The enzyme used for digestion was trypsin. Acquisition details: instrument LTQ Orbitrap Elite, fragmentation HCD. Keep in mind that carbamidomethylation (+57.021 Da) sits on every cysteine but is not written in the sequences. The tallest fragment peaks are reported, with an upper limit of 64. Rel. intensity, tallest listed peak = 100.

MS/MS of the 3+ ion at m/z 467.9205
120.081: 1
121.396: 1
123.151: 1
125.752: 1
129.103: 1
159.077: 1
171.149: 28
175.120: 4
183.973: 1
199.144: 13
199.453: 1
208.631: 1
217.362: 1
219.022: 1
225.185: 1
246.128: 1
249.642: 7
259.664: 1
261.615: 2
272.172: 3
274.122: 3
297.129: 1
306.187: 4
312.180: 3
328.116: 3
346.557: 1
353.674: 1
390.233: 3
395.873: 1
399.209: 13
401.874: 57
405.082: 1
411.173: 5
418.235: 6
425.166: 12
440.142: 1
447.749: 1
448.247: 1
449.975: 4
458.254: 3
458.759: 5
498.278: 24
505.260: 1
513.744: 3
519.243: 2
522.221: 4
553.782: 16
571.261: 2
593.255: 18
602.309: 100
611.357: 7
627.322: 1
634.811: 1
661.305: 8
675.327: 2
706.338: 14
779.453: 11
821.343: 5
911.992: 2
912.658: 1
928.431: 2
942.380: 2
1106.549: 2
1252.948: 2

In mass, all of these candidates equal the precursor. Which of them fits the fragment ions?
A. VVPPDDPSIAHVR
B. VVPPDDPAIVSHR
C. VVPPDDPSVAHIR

VVPPDDPAIVSHR (B).

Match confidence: 0.99
Matched peaks: {"171.149": "a2", "175.120": "y1", "199.144": "b2", "249.642": "y4++", "306.187": "y5++", "312.180": "y2", "328.116": "internal-PDD", "390.233": "y7++", "399.209": "y3", "401.874": "y11+++", "425.166": "internal-PPDD", "447.749": "y8++", "448.247": "y8++ 13C", "498.278": "y4", "505.260": "y9++", "522.221": "internal-PPDDP", "553.782": "y10++", "593.255": "internal-PPDDPA", "602.309": "y11++", "611.357": "y5", "779.453": "y7", "1106.549": "y10"}